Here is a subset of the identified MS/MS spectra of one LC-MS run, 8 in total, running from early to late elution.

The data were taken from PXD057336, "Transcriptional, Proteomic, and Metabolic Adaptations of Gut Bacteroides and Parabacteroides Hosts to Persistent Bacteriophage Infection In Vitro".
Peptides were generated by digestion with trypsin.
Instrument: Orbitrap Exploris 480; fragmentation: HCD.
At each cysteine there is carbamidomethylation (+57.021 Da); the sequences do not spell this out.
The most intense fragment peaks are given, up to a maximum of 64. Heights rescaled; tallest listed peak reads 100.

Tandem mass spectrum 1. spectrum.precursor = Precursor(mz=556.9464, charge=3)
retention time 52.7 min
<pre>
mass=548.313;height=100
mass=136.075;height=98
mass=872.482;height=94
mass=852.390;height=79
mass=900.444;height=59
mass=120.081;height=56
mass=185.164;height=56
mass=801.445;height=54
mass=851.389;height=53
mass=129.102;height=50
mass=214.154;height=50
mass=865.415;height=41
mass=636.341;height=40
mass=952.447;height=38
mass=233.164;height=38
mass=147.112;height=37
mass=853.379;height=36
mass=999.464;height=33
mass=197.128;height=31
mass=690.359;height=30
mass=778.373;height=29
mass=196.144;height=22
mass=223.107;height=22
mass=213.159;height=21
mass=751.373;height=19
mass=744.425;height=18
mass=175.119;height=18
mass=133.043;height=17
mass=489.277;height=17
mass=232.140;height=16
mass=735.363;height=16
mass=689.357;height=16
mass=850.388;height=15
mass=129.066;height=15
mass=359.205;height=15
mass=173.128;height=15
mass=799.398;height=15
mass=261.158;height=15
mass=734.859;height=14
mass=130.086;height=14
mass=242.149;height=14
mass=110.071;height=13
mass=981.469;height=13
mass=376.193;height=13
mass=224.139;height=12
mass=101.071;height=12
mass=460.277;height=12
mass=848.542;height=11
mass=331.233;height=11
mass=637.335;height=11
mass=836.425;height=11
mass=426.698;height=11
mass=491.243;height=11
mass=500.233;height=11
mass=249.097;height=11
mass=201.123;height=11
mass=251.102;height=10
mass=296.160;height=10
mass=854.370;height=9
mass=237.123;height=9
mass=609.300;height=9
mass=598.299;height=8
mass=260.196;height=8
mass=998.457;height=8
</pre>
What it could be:
#1 LSCLTLKDESYPSR, probability 99%
Assigned peaks: 175.119 is y1 +R, 359.205 is y3 +PS, 609.300 is y5 +SY, 853.379 is y7 +DE, 981.469 is y8 +K, 491.243 is y8++, 598.299 is y10++ +TL, 734.859 is y12++ +CL, 778.373 is y13++ +S, 201.123 is b2 +LS, 173.128 is a2, 133.043 is Imm-C(cam), 136.075 is Imm-Y, 735.363 is y12++ isotope

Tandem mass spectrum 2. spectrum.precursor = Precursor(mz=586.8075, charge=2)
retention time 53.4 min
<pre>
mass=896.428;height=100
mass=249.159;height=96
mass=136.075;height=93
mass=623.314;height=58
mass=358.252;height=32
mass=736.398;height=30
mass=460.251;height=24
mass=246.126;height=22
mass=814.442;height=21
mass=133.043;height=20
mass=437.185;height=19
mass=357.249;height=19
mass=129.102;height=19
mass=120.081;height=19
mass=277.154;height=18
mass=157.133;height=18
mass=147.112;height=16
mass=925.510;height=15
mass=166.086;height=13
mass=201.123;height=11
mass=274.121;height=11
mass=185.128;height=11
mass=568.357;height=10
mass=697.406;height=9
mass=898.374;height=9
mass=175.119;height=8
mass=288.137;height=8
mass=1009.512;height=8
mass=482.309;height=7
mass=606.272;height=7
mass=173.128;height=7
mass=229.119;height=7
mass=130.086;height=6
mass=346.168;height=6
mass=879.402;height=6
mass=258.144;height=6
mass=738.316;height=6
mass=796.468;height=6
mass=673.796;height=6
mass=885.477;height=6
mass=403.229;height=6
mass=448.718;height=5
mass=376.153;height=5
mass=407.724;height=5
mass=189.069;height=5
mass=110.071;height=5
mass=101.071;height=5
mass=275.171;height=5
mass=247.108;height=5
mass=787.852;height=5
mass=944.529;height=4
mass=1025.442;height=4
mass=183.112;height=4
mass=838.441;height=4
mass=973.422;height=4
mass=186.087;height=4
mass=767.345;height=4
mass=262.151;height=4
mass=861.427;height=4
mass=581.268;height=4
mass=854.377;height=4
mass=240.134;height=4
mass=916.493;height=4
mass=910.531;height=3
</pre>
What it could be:
#1 MGVAPTISGPSR, probability 90%
Assigned peaks: 175.119 is y1 +R, 262.151 is y2 +S, 814.442 is y8, 407.724 is y8++, 885.477 is y9 +A, 189.069 is b2 +MG, 288.137 is b3 +V
Likely interfering peptide: YICIYGGAQK/2 at m/z 586.79, with 147.112 is y1, 275.171 is y2, 277.154 is b2, 403.229 is y4, 437.185 is b3, 460.251 is y5, 623.314 is y6, 736.398 is y7, 896.428 is y8, 1009.512 is y9

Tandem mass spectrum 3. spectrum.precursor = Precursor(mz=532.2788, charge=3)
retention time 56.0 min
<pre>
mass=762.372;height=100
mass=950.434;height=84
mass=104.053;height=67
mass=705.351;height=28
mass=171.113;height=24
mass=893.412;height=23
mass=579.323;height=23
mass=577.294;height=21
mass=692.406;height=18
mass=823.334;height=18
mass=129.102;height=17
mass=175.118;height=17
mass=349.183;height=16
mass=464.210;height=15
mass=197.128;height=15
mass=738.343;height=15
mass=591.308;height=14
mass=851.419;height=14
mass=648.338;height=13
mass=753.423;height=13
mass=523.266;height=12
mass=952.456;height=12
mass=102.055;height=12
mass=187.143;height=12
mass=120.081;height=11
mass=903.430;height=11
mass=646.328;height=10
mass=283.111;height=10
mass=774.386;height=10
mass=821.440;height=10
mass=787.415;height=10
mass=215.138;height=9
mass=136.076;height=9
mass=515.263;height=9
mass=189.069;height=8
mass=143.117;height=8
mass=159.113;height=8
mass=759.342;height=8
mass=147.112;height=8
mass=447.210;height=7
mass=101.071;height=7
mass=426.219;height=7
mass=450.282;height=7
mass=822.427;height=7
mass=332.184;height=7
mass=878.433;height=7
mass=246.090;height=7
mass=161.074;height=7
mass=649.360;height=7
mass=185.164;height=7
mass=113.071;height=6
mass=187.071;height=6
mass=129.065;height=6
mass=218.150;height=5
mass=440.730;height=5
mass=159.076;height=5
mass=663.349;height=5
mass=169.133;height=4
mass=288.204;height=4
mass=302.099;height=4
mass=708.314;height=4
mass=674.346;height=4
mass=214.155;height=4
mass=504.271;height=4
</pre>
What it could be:
#1 FRLDNQEIEFKR, probability 90%
Assigned peaks: 175.118 is y1 +R, 450.282 is y3 +FK, 579.323 is y4 +E, 692.406 is y5 +I, 646.328 is b5, 774.386 is b6 +Q, 903.430 is b7 +E, 515.263 is b4-NH3, 101.071 is Imm-Q, 102.055 is Imm-E, 120.081 is Imm-F

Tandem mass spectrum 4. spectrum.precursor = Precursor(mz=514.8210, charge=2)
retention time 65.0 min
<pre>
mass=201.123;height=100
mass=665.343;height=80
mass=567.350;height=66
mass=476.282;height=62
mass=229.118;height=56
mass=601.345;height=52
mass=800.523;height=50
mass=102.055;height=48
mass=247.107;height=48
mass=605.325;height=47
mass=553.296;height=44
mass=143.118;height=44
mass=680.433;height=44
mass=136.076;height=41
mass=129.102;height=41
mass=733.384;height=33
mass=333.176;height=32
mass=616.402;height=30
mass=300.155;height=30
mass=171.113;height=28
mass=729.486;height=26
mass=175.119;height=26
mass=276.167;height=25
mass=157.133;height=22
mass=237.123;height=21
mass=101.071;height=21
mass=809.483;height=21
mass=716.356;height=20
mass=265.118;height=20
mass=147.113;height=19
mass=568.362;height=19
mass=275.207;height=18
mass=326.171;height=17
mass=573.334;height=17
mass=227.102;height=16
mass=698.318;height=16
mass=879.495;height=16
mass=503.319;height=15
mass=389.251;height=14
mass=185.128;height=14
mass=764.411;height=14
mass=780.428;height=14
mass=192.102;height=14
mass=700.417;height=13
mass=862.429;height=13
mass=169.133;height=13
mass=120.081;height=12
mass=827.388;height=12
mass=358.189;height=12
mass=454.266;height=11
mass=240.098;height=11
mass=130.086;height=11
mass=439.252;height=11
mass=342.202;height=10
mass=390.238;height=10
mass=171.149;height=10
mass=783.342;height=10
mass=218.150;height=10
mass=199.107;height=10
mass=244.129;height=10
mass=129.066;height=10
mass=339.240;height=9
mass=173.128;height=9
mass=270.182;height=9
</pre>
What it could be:
#1 DLALLIDKK, probability 99%
Assigned peaks: 147.113 is y1 +K, 275.207 is y2 +K, 390.238 is y3 +D, 503.319 is y4 +I, 616.402 is y5 +L, 729.486 is y6 +L, 800.523 is y7 +A, 229.118 is b2 +DL, 300.155 is b3 +A, 129.102 is y1-H2O, 130.086 is y1-NH3, 201.123 is a2, 342.202 is int(LID)
Likely interfering peptide: KPIDLLEQESLTR/3 at m/z 514.62, with 175.119 is y1, 276.167 is y2, 339.240 is b3, 389.251 is y3, 454.266 is b4, 476.282 is y4, 567.350 is b5, 605.325 is y5, 680.433 is b6, 733.384 is y6, 862.429 is y7

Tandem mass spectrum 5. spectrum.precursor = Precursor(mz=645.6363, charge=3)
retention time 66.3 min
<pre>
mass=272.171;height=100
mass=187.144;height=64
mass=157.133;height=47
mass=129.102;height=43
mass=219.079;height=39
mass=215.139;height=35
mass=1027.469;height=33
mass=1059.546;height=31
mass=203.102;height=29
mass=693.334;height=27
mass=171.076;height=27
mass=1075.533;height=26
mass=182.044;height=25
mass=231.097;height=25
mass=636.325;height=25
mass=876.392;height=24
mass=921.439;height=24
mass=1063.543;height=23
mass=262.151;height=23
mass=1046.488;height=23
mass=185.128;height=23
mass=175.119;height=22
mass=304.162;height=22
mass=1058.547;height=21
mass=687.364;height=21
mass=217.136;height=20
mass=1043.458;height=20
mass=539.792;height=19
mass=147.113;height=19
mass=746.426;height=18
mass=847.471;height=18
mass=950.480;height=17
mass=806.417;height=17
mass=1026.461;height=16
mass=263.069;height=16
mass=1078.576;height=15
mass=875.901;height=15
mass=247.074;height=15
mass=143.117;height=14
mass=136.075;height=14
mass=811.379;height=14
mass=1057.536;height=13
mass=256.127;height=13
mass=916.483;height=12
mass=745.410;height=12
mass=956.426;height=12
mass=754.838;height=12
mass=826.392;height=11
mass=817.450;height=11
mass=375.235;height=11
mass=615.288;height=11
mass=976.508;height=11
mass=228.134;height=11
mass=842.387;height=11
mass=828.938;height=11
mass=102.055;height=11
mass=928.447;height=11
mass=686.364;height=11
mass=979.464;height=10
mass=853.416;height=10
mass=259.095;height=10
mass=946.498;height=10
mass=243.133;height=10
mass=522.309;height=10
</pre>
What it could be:
#1 AIEIEEYYAHTPVDER, probability 90%
Assigned peaks: 175.119 is y1 +R, 304.162 is y2 +E, 853.416 is y7, 754.838 is y12++, 811.379 is y13++ +I, 875.901 is y14++ +E, 185.128 is b2 +AI, 157.133 is a2, 102.055 is Imm-E, 136.075 is Imm-Y

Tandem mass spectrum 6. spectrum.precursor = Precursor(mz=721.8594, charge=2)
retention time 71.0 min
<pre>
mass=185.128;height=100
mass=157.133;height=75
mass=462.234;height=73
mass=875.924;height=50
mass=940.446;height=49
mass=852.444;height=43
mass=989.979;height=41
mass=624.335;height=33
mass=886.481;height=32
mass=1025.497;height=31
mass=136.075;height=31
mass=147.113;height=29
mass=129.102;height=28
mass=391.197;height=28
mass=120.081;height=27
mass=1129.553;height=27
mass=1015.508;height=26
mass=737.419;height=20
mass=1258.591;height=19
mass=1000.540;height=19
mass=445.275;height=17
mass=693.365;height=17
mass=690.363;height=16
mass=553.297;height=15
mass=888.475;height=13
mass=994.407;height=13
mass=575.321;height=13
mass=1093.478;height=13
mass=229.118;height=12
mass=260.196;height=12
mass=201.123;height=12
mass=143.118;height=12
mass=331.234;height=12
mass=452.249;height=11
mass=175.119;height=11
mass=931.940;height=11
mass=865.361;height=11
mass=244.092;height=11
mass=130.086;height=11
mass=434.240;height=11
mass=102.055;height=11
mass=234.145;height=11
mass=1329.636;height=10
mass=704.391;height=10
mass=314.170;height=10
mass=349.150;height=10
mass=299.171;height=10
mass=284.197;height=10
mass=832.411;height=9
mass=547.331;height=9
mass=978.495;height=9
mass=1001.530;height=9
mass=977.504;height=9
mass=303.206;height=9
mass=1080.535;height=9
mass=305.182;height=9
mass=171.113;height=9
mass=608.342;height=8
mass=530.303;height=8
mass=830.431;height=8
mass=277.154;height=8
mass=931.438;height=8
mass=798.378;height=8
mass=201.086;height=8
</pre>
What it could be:
#1 LAENYDIATFASK, probability 99%
Assigned peaks: 147.113 is y1 +K, 234.145 is y2 +S, 305.182 is y3 +A, 452.249 is y4 +F, 553.297 is y5 +T, 624.335 is y6 +A, 737.419 is y7 +I, 852.444 is y8 +D, 1015.508 is y9 +Y, 1129.553 is y10 +N, 1258.591 is y11 +E, 1329.636 is y12 +A, 185.128 is b2 +LA, 314.170 is b3 +E, 129.102 is y1-H2O, 130.086 is y1-NH3, 434.240 is y4-H2O, 157.133 is a2, 201.086 is int(AE), 201.123 is int(DI-CO), 229.118 is int(DI), 244.092 is int(EN), 391.197 is int(ATFA), 102.055 is Imm-E, 120.081 is Imm-F, 136.075 is Imm-Y

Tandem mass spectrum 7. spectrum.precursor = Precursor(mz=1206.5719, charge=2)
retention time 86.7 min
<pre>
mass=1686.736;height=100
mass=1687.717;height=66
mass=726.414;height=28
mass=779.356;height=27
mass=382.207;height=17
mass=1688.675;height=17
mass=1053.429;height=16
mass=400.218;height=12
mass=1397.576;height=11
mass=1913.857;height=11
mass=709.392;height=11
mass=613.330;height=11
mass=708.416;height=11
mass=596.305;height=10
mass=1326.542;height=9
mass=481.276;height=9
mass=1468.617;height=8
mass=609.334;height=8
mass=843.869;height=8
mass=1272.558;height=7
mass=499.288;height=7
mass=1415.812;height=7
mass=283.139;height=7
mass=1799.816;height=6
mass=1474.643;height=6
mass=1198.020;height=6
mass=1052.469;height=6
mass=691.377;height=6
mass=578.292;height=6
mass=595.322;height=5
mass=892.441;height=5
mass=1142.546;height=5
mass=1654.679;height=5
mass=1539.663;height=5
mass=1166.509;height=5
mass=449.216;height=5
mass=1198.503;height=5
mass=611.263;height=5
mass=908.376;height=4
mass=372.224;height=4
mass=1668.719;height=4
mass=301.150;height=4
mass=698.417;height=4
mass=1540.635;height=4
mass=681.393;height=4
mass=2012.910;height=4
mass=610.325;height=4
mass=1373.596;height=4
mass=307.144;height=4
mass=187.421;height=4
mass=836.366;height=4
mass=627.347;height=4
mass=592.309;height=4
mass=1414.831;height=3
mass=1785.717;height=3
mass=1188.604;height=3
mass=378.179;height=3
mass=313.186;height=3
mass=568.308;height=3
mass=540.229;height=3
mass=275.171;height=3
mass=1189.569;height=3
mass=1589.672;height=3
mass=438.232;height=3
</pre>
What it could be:
#1 AGATVVNIPDTTGYCLPDEYGAK, probability 99%
Assigned peaks: 275.171 is y3 +GAK, 438.232 is y4 +Y, 779.356 is y7 +PDE, 892.441 is y8 +L, 1052.469 is y9 +C, 1272.558 is y11 +GY, 1373.596 is y12 +T, 1474.643 is y13 +T, 1589.672 is y14 +D, 1686.736 is y15 +P, 843.869 is y15++, 1799.816 is y16 +I, 1913.857 is y17 +N, 2012.910 is y18 +V, 1142.546 is y21++ +ATV, 301.150 is b4, 400.218 is b5 +V, 499.288 is b6 +V, 613.330 is b7 +N, 726.414 is b8 +I, 1198.503 is y10-NH3, 1668.719 is y15-H2O, 283.139 is b4-H2O, 382.207 is b5-H2O, 481.276 is b6-H2O, 595.322 is b7-H2O, 596.305 is b7-NH3, 709.392 is b8-NH3, 372.224 is a5, 698.417 is a8, 313.186 is int(VVN)

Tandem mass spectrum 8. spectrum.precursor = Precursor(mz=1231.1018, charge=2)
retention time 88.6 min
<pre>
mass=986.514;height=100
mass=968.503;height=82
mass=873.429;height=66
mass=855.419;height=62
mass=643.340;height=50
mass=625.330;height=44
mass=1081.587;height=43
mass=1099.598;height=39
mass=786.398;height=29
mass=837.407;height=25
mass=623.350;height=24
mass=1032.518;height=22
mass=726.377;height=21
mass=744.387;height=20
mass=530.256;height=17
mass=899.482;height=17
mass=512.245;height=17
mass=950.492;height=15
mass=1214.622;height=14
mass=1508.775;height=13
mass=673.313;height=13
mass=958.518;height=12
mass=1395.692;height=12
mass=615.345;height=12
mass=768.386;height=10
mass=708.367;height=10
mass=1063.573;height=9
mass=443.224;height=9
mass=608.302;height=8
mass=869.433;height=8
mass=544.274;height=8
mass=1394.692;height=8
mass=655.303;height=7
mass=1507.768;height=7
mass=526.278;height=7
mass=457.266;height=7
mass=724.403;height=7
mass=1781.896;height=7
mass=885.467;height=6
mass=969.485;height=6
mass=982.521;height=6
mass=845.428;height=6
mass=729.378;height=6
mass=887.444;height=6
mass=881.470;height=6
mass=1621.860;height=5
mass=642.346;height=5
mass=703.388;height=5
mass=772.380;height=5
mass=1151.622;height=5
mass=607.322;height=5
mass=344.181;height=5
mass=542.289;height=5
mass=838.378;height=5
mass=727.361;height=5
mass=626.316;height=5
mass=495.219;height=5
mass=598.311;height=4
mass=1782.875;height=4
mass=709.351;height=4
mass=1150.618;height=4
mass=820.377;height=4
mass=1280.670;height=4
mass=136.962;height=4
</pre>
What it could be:
#1 SLSETYCIIDEAQNLTPHEIK, probability 90%
Assigned peaks: 623.350 is y5, 724.403 is y6 +T, 1150.618 is y10, 1394.692 is y12 +DE, 1507.768 is y13 +I, 1151.622 is y10 isotope, 1395.692 is y12 isotope, 1508.775 is y13 isotope